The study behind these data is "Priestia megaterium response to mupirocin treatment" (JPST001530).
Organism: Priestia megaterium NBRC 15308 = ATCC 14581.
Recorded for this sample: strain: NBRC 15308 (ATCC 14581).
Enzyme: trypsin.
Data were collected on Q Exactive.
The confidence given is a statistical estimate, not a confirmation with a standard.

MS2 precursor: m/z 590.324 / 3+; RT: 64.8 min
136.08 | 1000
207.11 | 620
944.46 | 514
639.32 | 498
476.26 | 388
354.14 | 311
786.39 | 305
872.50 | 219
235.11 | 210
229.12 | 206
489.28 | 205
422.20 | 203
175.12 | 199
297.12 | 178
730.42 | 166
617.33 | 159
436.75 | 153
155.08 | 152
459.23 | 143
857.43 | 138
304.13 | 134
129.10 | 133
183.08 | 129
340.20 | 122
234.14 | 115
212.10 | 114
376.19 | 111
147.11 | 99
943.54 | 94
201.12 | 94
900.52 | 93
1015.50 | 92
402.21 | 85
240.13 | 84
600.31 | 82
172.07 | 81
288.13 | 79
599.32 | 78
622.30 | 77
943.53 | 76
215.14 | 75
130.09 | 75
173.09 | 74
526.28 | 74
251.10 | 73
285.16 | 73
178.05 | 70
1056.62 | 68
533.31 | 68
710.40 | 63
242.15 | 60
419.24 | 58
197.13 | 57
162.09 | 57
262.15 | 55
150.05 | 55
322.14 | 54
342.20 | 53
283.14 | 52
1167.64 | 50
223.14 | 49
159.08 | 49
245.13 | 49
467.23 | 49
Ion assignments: 354.14 = b4-H2O, 872.50 = y7, 297.12 = b3-H2O, 436.75 = y7²⁺, 129.10 = y1-H2O, 183.08 = b2-H2O, 234.14 = y2, 147.11 = y1, 943.54 = y8, 130.09 = y1-NH3, 173.09 = a2, 1056.62 = y9, 533.31 = y4, 1167.64 = y10-H2O, 467.23 = b5-H2O
Assignment: EANGLVEIAPNKWISK
ID confidence: very likely, 90%
Molecular formula: C80H129N21O24 | Bond coverage: 6 of 15 | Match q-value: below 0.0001 | Source protein: Uncharacterized protein (BG04_437, A0A0B6AEG4) | Position in protein: 97-112 | Taxon: Priestia megaterium | Measured neutral mass: 1767.950 Da | Order not fixed by the main ion series: E1-E7, P10-K12, W13-I14
Likely co-fragmented peptide: YASAFYGPFR, 2+, precursor 589.79. Ions: 175.12 = y1, 235.11 = b2, 322.14 = b3, 419.24 = y3, 476.26 = y4, 639.32 = y5, 786.39 = y6, 857.43 = y7, 944.46 = y8, 1015.50 = y9